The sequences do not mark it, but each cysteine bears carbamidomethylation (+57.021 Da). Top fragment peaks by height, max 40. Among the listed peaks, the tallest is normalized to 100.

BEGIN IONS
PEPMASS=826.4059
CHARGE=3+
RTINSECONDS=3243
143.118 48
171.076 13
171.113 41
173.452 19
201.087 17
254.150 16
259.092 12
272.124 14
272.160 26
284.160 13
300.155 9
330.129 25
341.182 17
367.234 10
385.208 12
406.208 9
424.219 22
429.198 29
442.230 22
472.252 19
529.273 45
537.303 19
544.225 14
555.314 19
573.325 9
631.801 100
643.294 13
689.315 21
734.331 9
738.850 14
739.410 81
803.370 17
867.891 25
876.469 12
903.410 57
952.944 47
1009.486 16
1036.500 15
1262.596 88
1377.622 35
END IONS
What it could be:
* GLTSTIVAEEVDPECHPLGPNNK - 0.99
Elemental formula: C105H169N29O38S
Calculated mass: 2476.1904 Da
Mass error: +2.2 ppm
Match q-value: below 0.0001
Residues whose order the peaks leave open: G1-L2, S4-T5, P13-E14, P17-L18, P20-K23
Fragment assignments:
- 143.118: a2+
- 171.113: b2+
- 201.087: int(AE)
- 254.150: b3-H2O+
- 259.092: int(EE)
- 272.160: b3+
- 300.155: int(VAE)
- 330.129: int(AEE)
- 341.182: b4-H2O+
- 429.198: int(VAEE)
- 442.230: b5-H2O+
- 472.252: y4+
- 529.273: y5+
- 555.314: b6-H2O+
- 573.325: b6+
- 631.801: y11++
- 689.315: y12++
- 734.331: int(PECHPL)
- 738.850: y13++
- 739.410: y7+
- 803.370: y14++
- 867.891: y15++
- 876.469: y8+
- 903.410: y16++
- 952.944: y17++
- 1009.486: y18++
- 1036.500: y9+
- 1262.596: y11+
- 1377.622: y12+

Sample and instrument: Species listed for the study: Sulfurospirillum multivorans and Sulfurospirillum cavolei NBRC 109482. Sample conditions: material: cells; extract: crude extract, short SDS gel cleanup. Digestion enzyme: trypsin. MS2 spectra: HCD, acquired on Orbitrap Fusion.